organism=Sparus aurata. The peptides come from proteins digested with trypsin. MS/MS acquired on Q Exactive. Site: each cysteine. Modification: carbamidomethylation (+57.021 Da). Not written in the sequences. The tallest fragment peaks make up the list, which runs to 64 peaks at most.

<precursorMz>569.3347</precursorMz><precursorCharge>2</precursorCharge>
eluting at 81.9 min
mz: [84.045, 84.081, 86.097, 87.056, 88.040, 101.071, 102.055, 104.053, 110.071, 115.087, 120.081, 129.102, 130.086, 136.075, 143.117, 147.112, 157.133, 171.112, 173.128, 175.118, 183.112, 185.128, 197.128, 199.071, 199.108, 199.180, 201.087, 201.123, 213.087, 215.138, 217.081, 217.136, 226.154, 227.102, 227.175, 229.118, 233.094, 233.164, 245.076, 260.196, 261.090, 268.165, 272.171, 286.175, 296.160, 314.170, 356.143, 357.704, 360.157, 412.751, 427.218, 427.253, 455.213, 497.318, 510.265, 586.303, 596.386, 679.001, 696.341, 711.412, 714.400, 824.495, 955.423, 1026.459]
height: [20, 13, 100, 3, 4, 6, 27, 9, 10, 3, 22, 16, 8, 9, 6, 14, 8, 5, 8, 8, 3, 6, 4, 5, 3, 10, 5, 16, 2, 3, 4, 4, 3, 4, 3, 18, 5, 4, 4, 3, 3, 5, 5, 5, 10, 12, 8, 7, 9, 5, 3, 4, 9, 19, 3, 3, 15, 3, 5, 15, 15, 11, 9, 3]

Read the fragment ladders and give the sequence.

Neutral precursor mass: 1136.655 Da, from m/z 569.3347 at charge 2+.

y series read C-terminus first; origin at water plus a proton (19.018):
y1 175.118: +156.100 = R
y2 272.171: +97.053 = P
y4 497.318: +225.147 = a gap that could be K + P
y5 596.386: +99.068 = V
y6 711.412: +115.026 = D
y7 824.495: +113.083 = L/I
The gap from the last y ion to the whole peptide (MH+) is 313.17, which corresponds to an unresolved gap

Starting from a proton (1.007), the b series reads from the N-terminus:
b2 201.087: +200.080 = a gap that could be A + E
b3 314.170: +113.083 = L/I
b4 427.253: +113.083 = L/I

These steps get as far as {200.080}LLDV{225.147}PR, leaving the gaps open. Leu and Ile weigh the same, so both are written L.

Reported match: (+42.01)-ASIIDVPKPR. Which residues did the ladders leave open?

(+42.01)-AS accounts for the 200.080 gap (calc. 200.080).
PK accounts for the 225.147 gap (calc. 225.148).
The whole peptide comes to 1136.655 Da, against 1136.655 measured.

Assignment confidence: firm
Annotation:
imm(L/I) 86.097
y(4) 497.318
y(5) 596.386
y(6) 711.412
imm(K-NH3) 84.081
b(3) 314.170
y(7) 824.495
b(3)-H2O 296.160
y(1) 175.118
b(2) 201.087
a(3) 286.175
y(2) 272.171
y(7)++ 412.751
b(4) 427.253
imm(D) 88.040
Further peaks fit a co-eluting peptide: LASGDWFTSR (2+), giving b(2) 185.128, y(4) 510.265, y(5) 696.341, y(8) 955.423, y(9) 1026.459